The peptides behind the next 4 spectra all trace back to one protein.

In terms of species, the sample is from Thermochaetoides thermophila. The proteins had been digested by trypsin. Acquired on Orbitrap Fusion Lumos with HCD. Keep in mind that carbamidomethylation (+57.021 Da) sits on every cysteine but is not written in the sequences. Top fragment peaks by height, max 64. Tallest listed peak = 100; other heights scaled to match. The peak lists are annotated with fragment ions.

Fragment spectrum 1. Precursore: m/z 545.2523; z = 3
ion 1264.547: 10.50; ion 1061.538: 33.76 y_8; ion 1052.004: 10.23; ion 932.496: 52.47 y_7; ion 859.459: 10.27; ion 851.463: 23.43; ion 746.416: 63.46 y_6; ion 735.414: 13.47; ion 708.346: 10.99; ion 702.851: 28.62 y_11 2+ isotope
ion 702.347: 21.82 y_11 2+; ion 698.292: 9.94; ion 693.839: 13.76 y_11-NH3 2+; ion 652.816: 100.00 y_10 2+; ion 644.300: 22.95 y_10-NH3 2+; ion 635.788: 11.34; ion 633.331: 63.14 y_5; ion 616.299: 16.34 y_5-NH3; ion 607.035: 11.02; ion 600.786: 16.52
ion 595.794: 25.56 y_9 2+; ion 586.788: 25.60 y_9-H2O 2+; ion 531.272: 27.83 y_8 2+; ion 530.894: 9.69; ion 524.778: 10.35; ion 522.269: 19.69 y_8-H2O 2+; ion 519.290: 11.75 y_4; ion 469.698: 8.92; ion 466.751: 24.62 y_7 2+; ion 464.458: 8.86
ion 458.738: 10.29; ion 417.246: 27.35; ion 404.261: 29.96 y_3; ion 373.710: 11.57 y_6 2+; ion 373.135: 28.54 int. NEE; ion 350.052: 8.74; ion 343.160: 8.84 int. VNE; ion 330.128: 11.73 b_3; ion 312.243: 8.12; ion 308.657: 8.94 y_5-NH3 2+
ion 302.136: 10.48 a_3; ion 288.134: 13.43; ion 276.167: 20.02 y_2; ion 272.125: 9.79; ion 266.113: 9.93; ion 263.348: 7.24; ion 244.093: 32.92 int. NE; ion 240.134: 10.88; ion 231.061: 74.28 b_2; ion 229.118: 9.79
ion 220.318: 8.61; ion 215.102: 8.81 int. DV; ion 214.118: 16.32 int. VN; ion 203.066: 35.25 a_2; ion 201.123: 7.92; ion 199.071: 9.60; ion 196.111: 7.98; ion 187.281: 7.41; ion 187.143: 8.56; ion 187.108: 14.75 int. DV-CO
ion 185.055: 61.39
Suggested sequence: DDVNEEWINDKTR (confidence 99%)

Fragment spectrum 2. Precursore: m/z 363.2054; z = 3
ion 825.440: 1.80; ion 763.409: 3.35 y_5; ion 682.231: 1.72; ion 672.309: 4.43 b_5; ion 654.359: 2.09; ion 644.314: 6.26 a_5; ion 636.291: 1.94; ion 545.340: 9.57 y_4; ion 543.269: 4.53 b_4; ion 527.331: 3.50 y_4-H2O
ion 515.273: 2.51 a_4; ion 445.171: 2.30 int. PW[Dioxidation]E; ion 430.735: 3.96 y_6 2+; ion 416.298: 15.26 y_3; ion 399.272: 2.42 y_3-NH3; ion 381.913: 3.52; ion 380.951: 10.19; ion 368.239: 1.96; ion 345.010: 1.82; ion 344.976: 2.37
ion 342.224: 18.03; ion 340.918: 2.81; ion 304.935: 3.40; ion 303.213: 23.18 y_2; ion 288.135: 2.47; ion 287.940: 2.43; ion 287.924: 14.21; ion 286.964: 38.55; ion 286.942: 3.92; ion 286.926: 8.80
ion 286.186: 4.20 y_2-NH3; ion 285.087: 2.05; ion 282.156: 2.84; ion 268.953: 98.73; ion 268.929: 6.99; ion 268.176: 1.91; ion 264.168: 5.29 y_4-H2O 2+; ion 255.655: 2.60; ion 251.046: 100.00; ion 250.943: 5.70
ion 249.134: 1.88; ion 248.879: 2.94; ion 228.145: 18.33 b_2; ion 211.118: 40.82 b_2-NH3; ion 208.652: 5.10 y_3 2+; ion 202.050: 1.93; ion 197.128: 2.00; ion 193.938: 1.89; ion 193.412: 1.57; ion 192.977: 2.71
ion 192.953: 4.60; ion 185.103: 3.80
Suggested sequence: ARPW[Dioxidation]ELKR (confidence 90%)

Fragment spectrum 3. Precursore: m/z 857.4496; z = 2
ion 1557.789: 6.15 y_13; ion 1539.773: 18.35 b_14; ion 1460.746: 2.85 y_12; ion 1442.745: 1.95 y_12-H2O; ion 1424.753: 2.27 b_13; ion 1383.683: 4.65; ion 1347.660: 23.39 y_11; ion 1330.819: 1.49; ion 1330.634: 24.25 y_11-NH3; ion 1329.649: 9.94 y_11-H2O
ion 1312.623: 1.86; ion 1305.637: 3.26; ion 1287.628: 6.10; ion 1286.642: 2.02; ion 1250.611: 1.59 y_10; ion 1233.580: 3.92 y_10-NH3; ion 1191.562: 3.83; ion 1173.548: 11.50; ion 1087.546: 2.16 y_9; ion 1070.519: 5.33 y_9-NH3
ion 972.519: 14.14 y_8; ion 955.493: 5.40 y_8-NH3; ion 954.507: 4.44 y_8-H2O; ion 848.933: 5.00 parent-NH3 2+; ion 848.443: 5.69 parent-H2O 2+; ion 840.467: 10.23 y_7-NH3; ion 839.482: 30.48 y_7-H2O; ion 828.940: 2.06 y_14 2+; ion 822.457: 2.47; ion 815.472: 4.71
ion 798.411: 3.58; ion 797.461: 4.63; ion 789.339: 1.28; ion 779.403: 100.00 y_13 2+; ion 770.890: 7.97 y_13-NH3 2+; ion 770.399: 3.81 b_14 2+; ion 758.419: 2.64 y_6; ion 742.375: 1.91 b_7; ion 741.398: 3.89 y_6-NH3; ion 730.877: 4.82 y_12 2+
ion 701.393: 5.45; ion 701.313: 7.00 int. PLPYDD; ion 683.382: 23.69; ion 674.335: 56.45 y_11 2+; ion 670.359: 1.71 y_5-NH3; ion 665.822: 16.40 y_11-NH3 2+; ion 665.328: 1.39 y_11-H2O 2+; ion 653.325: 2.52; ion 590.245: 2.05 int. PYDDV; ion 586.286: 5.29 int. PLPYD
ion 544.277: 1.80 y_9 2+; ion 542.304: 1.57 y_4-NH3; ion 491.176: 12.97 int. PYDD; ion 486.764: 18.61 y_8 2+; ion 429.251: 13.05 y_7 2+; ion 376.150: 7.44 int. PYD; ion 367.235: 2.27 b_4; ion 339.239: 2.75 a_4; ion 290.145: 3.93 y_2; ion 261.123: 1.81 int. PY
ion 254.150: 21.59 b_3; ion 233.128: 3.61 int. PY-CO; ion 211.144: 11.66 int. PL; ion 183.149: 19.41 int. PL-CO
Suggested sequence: GVPLPYDDVAQLRDR (confidence 99%)

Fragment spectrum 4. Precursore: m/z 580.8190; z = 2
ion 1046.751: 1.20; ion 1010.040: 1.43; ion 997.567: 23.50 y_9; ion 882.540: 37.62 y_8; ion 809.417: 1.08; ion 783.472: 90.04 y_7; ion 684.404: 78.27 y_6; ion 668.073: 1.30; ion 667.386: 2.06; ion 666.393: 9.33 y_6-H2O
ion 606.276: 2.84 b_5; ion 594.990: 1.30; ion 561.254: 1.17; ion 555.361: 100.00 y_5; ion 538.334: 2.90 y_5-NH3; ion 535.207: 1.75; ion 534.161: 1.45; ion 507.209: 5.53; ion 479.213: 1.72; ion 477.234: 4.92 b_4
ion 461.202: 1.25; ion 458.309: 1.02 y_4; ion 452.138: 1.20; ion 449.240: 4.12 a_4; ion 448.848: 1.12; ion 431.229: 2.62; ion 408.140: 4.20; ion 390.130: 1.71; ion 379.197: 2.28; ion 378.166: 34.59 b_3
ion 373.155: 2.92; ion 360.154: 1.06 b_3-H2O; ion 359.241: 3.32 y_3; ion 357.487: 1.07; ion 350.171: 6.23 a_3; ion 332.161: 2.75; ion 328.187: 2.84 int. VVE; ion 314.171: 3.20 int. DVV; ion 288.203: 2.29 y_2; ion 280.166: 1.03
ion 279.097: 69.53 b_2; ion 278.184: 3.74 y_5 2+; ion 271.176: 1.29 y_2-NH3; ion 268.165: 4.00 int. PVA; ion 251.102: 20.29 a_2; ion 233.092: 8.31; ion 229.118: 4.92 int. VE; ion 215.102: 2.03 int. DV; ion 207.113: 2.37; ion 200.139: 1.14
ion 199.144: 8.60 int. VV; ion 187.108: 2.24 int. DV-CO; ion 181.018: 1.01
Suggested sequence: YDVVEPVALR (confidence 99%)

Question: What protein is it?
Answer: NADH-ubiquinone oxidoreductase 78 kDa subunit, mitochondrial (CTHT_0005960, G0RYA1, Chaetomium thermophilum).

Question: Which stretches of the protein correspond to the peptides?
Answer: ARPWELKR (252-259), DDVNEEWINDKTR (291-303), GVPLPYDDVAQLRDR (641-655), YDVVEPVALR (666-675).

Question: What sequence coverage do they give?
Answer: Covered residues: 46/750 (6%).